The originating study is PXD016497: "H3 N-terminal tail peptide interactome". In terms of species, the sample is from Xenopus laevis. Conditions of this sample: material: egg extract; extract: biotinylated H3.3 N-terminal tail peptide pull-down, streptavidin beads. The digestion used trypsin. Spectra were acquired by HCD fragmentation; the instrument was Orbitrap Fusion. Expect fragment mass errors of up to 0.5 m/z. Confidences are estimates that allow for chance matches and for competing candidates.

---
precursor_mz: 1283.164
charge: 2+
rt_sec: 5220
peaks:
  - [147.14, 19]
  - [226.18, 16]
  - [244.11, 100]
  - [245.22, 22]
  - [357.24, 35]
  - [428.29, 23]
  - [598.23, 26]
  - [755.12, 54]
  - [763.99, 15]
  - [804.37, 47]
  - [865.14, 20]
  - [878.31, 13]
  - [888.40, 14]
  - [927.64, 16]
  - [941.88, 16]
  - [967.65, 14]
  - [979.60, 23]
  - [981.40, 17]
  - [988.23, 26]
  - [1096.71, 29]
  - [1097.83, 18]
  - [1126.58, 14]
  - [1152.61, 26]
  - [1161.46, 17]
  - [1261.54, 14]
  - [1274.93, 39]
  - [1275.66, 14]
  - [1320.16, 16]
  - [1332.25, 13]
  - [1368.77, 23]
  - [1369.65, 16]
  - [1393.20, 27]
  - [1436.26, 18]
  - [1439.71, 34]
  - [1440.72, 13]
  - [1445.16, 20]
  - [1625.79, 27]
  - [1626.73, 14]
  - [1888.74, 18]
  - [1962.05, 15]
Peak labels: 147.14: y1, 226.18: y2-H2O, 244.11: y2, 357.24: y3, 428.29: y4, 598.23: b6, 755.12: y14-H2O²⁺ or b15-H2O²⁺, 763.99: y14²⁺ or b15²⁺, 804.37: b16-H2O²⁺, 988.23: b19²⁺, 1126.58: y10, 1152.61: b11, 1274.93: precursor-NH3²⁺, 1368.77: b13, 1369.65: b13 M+1, 1439.71: b14, 1440.72: b14 M+1, 1625.79: b16, 1626.73: b16 M+1
Sequence: NIVEAAAVRDISEASVFDSYALPK
Probability correct: 0.90
Other possibilities: none close
Molecular formula: C114H181N29O38
Matched intensity: 60%
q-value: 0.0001
Order not shown by the fragments: N1-A6, A7-I11, S12-E13, S15-V16, F17-S19